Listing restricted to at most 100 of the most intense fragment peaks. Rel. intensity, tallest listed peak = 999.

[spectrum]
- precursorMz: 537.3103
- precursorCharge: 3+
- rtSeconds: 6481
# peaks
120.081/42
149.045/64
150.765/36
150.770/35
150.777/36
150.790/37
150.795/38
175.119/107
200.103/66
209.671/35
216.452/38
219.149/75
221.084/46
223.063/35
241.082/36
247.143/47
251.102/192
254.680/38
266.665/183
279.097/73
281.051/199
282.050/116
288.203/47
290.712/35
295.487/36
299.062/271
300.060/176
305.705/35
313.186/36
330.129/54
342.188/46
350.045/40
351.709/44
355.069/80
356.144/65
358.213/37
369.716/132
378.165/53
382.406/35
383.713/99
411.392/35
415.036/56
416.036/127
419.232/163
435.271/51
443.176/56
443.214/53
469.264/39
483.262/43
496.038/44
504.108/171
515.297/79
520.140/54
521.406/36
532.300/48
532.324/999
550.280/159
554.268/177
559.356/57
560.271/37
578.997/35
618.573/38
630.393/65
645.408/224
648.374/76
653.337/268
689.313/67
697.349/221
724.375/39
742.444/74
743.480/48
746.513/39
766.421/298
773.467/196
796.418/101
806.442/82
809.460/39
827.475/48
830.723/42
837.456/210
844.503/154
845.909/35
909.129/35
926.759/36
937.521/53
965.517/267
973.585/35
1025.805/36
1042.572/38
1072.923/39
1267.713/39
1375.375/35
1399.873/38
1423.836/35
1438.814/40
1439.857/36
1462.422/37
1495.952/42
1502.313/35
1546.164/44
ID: ANRPDVLAQLPFLR
Confidence: confident, 99%
Next best: n/a
Monoisotopic mass: 1608.9100 Da
Mass error: -0.6 ppm
Share of listed intensity explained: 45%
Cleavages seen: 10 of 13
Source protein: Peptidase M11 gametolysin domain-containing protein (CHLRE_03g144564v5, A8J363)
Species: Chlamydomonas reinhardtii
Order taken from the database: A1-R3, P4-D5
Identified fragments: 120.081 -> F immonium, 175.119 -> y1, 200.103 -> internal AQ, 266.665 -> y4 2+, 288.203 -> y2, 313.186 -> internal LAQ, 342.188 -> b3, 358.213 -> internal LPF, 383.713 -> b7 2+, 419.232 -> b8 2+, 435.271 -> y3, 483.262 -> b9 2+, 515.297 -> y4-NH3, 532.324 -> y4, 554.268 -> b5, 645.408 -> y5, 653.337 -> b6, 766.421 -> b7, 773.467 -> y6, 809.460 -> a8, 827.475 -> y7-NH3, 837.456 -> b8, 844.503 -> y7, 937.521 -> a9, 965.517 -> b9

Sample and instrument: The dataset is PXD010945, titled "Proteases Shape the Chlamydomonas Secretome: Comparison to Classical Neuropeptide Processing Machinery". Species: Chlamydomonas reinhardtii. Conditions of this sample: material: soluble secretome of mating gametes; extract: SDS-PAGE gel slice, tryptic digest. The protease here was trypsin. Instrument: Orbitrap Fusion.